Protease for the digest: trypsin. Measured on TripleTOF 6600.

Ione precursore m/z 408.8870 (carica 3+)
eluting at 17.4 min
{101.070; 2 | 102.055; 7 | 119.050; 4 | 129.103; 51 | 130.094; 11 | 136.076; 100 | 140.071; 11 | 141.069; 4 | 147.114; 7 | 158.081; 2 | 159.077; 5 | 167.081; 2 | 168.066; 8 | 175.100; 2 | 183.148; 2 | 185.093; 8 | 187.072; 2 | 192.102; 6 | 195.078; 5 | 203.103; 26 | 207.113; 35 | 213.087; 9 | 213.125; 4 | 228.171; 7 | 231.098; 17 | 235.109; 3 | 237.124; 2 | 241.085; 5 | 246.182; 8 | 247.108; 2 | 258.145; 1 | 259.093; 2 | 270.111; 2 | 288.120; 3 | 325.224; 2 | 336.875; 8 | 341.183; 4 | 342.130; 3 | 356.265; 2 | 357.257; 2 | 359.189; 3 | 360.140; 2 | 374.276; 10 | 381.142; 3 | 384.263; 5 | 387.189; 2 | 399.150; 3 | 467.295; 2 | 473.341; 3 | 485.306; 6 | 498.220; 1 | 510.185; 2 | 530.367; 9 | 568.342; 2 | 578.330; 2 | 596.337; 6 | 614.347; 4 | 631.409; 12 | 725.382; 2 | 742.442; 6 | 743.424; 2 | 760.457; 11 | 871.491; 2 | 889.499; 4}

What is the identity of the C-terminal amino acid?
K, lysine.

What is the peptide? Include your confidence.
1. AYTEETGVKVK: confident

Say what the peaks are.
102.055  imm. E
129.103  y1-H2O
136.076  imm. Y
147.114  y1
159.077  int TG
203.103  int TE-CO
207.113  a2
213.087  int TE-H2O
228.171  y2-H2O
231.098  int TE
235.109  b2
246.182  y2
258.145  int TGV
259.093  int EE
270.111  int ETG-H2O
288.120  int ETG
342.130  int TEE-H2O
356.265  y3-H2O
360.140  int TEE
374.276  y3
384.263  int GVKV
387.189  int ETGV
473.341  y4
530.367  y5
631.409  y6
742.442  y7-H2O
743.424  y7-NH3
760.457  y7
871.491  y8-H2O
889.499  y8

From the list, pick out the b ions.
b2.

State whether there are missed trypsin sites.
1, namely after K9.

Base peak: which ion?
m/z 136.076 = imm. Y; the immonium ion of tyrosine.

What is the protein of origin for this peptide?
ABC-type transporter, periplasmic component (Cgl2461, Q8NMV3), residues 53 to 63.